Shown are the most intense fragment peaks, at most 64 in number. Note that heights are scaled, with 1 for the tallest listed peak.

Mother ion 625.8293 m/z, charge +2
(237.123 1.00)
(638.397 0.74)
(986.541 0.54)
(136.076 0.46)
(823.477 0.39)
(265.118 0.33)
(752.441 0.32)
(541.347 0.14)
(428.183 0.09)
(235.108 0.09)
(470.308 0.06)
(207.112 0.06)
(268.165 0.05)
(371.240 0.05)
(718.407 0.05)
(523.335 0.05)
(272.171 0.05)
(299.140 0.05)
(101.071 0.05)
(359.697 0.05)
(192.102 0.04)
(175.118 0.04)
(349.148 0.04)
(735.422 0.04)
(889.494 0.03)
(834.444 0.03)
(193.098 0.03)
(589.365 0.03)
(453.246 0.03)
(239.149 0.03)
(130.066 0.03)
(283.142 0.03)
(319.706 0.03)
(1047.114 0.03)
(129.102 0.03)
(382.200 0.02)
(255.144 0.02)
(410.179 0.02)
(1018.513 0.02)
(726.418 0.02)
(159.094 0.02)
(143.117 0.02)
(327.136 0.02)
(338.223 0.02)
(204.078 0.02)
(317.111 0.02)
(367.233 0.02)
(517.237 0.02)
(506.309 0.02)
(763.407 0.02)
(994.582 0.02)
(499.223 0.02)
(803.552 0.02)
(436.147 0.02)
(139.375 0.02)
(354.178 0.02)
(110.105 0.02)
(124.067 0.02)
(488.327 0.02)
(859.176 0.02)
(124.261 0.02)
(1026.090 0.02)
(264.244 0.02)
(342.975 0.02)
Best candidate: TYYANPAVVRP (confidence 99%)
Modified residues: none; Mass error: -1.2 ppm; Explained intensity: 83%; Protein match: Kappa-casein (CSN3, P07498); Order taken from the database: T1-Y2, R10-P11
Ions assigned: {"136.08": "immonium Y", "207.11": "int. YA-CO", "235.11": "int. YA", "237.12": "a2", "255.14": "y2-NH3", "265.12": "b2", "268.17": "int. PAV", "272.17": "y2", "283.14": "int. ANP", "299.14": "int. YY-CO", "319.71": "y6++", "327.14": "int. YY", "349.15": "int. YAN", "354.18": "int. ANPA", "367.23": "int. PAVV", "371.24": "y3", "428.18": "b3", "470.31": "y4", "499.22": "b4", "523.34": "int. PAVVR", "541.35": "y5", "638.40": "y6", "735.42": "y7-NH3", "752.44": "y7", "823.48": "y8", "986.54": "y9"}

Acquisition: The biological source of the sample is Homo sapiens. Fragmentation was carried out by HCD.